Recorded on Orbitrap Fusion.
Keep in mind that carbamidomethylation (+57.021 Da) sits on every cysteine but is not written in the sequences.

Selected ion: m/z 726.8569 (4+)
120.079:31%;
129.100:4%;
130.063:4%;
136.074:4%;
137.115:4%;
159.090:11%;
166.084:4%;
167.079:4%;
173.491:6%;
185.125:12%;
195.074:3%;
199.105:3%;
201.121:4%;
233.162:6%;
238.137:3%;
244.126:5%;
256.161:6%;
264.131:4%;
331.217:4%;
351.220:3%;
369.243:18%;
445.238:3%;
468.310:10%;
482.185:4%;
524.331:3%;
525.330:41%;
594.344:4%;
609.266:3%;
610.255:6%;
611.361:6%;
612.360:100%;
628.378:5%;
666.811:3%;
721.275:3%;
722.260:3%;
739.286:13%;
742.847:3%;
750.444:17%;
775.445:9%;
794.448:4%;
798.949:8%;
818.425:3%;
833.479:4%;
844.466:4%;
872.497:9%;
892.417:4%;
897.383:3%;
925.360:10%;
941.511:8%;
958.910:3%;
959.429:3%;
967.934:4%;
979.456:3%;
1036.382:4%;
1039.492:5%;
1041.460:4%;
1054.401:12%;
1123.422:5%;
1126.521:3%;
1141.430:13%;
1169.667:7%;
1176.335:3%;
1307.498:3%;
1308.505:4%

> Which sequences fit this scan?
* DK(+8.01)DDQEWESPS(+79.97)PPK(+8.01)PTVFISGVIAR(+10.01) (0.95)

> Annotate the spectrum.
120.08 -> F immonium; 159.09 -> W immonium; 185.13 -> y1; 199.11 -> internal-PT; 201.12 -> internal-TV; 244.13 -> internal-SGV; 256.16 -> y2; 331.22 -> internal-PPK(+8.01); 369.24 -> y3; 445.24 -> internal-PTVF; 468.31 -> y4; 482.19 -> b4; 525.33 -> y5; 594.34 -> y6-H2O; 610.26 -> b5; 612.36 -> y6; 628.38 -> internal-PPK(+8.01)PTV; 721.28 -> b6-H2O; 722.26 -> b6-NH3; 739.29 -> b6; 750.44 -> y14^2; 833.48 -> y16-H3PO4^2; 872.50 -> y8; 925.36 -> b7; 941.51 -> y18-H3PO4^2; 967.93 -> b17-H3PO4^2; 1036.38 -> b8-H2O; 1041.46 -> b18-H3PO4^2; 1054.40 -> b8; 1123.42 -> b9-H2O; 1141.43 -> b9; 1169.67 -> y11; 1307.50 -> b11-H3PO4; 1308.51 -> b11-H3PO4 iso1